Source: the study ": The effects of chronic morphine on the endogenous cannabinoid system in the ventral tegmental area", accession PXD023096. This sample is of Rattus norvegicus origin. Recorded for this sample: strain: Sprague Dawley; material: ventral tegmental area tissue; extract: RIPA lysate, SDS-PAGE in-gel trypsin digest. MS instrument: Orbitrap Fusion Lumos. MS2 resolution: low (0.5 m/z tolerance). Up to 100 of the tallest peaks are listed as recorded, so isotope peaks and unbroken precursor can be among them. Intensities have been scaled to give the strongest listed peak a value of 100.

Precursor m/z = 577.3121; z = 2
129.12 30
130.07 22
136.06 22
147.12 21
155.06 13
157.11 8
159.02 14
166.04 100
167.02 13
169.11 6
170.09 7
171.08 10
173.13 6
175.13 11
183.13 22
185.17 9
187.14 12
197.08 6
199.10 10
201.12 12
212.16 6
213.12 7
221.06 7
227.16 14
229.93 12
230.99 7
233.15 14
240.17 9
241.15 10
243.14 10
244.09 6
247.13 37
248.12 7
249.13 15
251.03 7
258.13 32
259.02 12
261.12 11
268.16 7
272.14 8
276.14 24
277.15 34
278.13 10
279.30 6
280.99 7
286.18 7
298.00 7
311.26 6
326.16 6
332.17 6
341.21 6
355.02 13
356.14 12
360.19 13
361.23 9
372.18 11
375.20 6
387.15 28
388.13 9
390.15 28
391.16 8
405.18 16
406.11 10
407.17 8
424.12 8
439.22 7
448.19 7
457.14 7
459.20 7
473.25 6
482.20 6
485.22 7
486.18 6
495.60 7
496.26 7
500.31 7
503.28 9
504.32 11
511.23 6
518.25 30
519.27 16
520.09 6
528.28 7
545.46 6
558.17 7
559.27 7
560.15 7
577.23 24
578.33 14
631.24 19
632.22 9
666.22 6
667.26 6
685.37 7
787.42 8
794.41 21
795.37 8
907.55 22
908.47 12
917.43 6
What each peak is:
ion	m/z
b2	247.13
y2-18	258.13
y1-18	129.12
y4	518.25
y3-18	387.15
y2	276.14
imm Y	136.06
y7	907.55
y6	794.41
y1	147.12
y5	631.24
y3	405.18
b3	360.19
y7 iso1	908.47
y5 iso1	632.22
y6 iso1	795.37
y4-18	500.31
a3	332.17
Suggested sequence: VM[Oxidation]LYLLEEK (0.99)
Modifications: oxidation on M2
Monoisotopic mass: 1152.6100 Da
Bond coverage: 7 of 8
From protein: Huntingtin-associated protein 1 (Hap1, P54256)
Position in protein: 149-157
Organism: Rattus norvegicus
Measured neutral mass: 1152.610 Da
Order taken from the database: V1-M2